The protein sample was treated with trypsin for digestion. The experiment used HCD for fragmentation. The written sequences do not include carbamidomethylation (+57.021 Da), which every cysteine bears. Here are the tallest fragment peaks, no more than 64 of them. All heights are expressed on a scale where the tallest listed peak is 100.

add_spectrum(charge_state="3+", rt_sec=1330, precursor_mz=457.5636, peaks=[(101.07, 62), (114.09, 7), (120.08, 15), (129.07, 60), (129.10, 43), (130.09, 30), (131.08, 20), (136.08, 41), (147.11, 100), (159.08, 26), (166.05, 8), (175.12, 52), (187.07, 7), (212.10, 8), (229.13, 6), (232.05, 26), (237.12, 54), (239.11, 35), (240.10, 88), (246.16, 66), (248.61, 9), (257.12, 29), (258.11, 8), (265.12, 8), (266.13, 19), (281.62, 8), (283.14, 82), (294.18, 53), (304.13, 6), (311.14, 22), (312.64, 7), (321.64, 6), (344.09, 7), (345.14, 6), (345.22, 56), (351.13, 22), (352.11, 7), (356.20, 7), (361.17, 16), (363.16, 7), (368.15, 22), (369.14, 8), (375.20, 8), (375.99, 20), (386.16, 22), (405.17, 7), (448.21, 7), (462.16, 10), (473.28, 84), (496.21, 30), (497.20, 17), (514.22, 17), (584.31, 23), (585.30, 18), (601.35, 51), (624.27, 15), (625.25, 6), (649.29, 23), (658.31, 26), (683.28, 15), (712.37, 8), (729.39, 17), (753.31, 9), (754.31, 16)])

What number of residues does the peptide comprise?
A total of 11 residues.

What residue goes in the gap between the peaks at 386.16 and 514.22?
The residue matching the gap of 128.06 is glutamine (Q), residue mass 128.06.

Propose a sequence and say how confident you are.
{"QQEQQQQQVAR": "99%"}

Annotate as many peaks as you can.
101.07 [a1+], 175.12 [y1+], 229.13 [a2+], 239.11 [b2-H2O+], 240.10 [b2-NH3+], 246.16 [y2+], 257.12 [b2+], 258.11 [QE internal], 345.22 [y3+], 368.15 [b3-H2O+], 369.14 [b3-NH3+], 386.16 [b3+], 473.28 [y4+], 496.21 [b4-H2O+], 497.20 [b4-NH3+], 514.22 [b4+], 584.31 [y5-NH3+], 624.27 [b5-H2O+], 625.25 [b5-NH3+], 712.37 [y6-NH3+], 729.39 [y6+], 753.31 [b6-NH3+]

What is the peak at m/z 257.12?
m/z 257.12 is assigned as b2+, that is, the first 2 residues (QQ), charge 1+.

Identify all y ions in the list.
y1, y2, y3, y4 and y6.

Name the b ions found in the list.
b2, b3 and b4.

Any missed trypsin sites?
There are none.